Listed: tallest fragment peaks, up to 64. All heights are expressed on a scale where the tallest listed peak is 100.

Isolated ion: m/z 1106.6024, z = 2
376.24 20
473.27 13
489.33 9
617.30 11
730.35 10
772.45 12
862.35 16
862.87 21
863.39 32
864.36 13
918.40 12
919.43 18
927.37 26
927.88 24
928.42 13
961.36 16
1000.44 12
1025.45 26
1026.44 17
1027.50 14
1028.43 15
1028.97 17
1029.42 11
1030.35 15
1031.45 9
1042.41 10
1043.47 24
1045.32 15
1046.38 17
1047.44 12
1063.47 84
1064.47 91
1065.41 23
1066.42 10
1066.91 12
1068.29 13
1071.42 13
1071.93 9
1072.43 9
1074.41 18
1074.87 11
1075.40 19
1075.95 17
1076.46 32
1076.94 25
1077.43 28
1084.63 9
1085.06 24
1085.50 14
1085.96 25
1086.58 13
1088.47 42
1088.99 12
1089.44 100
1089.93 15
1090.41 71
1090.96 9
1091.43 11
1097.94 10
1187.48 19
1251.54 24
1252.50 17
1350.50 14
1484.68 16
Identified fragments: y1 (376.24) | y2 (489.33) | y3 (617.30) | y6 (862.35) | y7 (1025.45) | y9 (1251.54) | y13²⁺ (863.39) | y14²⁺ (927.37) | b6 (961.36) | b8 (1187.48) | b9 (1350.50) | y7 isotope (1026.44) | y9 isotope (1252.50)
Top candidate: [+229.1629]-EELGFRPEYSASQLK[+229.1629]
Posterior probability: 90%
Alternatives: none in contention
Mods: a TMT 6/10/11-plex tag on the N-terminus and a TMT 6/10/11-plex tag on K15
Calculated monoisotopic mass: 2211.1941 Da
Precursor error: -1.8 ppm
Protein: Poly [ADP-ribose] polymerase 1 (PARP1, P09874)
Position in protein: 168-182
Neutral mass: 2211.190 Da
Order taken from the database: L3-R6, P7-E8, S10-S12

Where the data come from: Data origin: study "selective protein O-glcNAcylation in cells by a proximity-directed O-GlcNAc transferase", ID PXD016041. Taxon: Homo sapiens. The study tests whether fusing a nanobody (against GFP or the EPEA tag) to a truncated O-GlcNAc transferase, OGT(4), directs O-GlcNAc onto selected target proteins in human cells without broadly changing global O-GlcNAc levels. Chemical proteomics and glycoproteomics compare nanobody-OGT(4) with global O-GlcNAc elevation. Protease used: trypsin. How were the spectra acquired? On LTQ Orbitrap, using CID. Fragment tolerance: 0.5 m/z.